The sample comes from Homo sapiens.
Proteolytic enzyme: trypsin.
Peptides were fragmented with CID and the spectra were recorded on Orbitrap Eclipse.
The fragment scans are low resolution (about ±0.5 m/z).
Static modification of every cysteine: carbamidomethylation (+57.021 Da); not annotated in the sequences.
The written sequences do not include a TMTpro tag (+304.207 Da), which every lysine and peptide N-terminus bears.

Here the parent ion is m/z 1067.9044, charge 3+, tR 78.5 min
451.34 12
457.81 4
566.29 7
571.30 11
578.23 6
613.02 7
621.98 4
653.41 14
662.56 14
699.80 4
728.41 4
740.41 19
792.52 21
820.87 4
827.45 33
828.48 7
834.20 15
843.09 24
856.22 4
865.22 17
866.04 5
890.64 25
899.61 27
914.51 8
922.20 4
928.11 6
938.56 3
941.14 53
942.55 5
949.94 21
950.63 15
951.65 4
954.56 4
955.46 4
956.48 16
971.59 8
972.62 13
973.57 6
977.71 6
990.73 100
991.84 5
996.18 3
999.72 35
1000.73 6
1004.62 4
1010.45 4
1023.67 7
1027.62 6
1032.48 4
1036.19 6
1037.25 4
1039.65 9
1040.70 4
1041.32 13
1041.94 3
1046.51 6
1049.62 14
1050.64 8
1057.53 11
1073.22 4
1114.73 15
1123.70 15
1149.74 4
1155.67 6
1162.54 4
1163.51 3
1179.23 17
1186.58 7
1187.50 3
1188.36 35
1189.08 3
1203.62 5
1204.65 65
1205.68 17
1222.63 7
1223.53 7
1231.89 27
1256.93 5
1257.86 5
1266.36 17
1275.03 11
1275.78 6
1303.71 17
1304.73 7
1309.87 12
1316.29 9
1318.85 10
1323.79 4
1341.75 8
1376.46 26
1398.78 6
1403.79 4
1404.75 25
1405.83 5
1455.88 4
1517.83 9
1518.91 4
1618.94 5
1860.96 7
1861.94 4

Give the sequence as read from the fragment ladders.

Given a precursor m/z of 1067.9044 and a charge of 3+, the neutral mass equals 3200.691 Da.

We read the y series from the C-terminus, starting from water plus a proton (19.018):
y1 451.34: +432.32 = K(+304.21)
y2 566.29: +114.95 = D
y3 653.41: +87.12 = S
y4 740.41: +87.00 = S
y5 827.45: +87.04 = S
y6 956.48: +129.03 = E
y7 1057.53: +101.05 = T
y8 1204.65: +147.12 = F
y9 1303.71: +99.06 = V
y10 1404.75: +101.04 = T
y11 1517.83: +113.08 = L/I
y12 1618.94: +101.11 = T
y 1860.96: +242.02 = tentatively E + L/I, or N + Q, order unknown
Delta (MH+ - last y): 1340.74 = a stretch of undetermined residues

b ladder as read from the N-terminus, with a proton (1.007) as the base:
b2 571.30: +570.29 = tentatively E + H, after taking off the terminal +304.21, order unknown
b 914.51: +343.21 = a stretch of undetermined residues
b 1027.62: +113.11 = L/I
b 1155.67: +128.05 = Q
b 1341.75: +186.08 = tentatively W, or A + D, or E + G, or S + V, order unknown
b 1398.78: +57.03 = G
b 1455.88: +57.10 = G

b 1455.88 plus y 1618.94 differs from the neutral mass plus two protons by 127.89 = Q

Together the steps give {570.29}{343.21}LQ{186.08}GGQTLTVFTESSSDK, with each open stretch written as its mass. L stands for leucine or isoleucine, which have the same mass.

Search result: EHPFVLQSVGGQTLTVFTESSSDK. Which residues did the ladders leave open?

[+304.2071]-EH weighs 570.309, for the gap of 570.29.
PFV weighs 343.190, for the gap of 343.21.
SV weighs 186.100, for the gap of 186.08.
The peptide's calculated mass is 3200.685 Da.

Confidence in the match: 99%
Matched peaks:
y1	451.34
y2	566.29
y3	653.41
y4	740.41
y5	827.45
y6	956.48
y7	1057.53
y8	1204.65
y9	1303.71
y10	1404.75
y11	1517.83
y12	1618.94
y15	1860.96
y22++	1316.29
b2	571.30
b5	914.51
b5++	457.81
b6	1027.62
b7	1155.67
b8++	621.98
b9	1341.75
b10	1398.78
b11	1455.88
b11++	728.41
b12++	792.52
b13++	843.09
b14++	899.61
b15++	949.94
b16++	999.72
b17++	1073.22
b18++	1123.70
b19++	1188.36
b20++	1231.89
b21++	1275.03
b22++	1318.85
b23++	1376.46
y6-H2O	938.56
y8-H2O	1186.58
y13-H2O++	865.22
y16-H2O++	971.59
b9-H2O	1323.79
b13-H2O++	834.20
b14-H2O++	890.64
b15-H2O++	941.14
b16-H2O++	990.73
b18-H2O++	1114.73
b19-H2O++	1179.23
b21-H2O++	1266.36
b22-H2O++	1309.87
y5 13C	828.48
y8-H2O 13C	1187.50
y8 13C	1205.68
y9 13C	1304.73
y10 13C	1405.83
y11 13C	1518.91
y15 13C	1861.94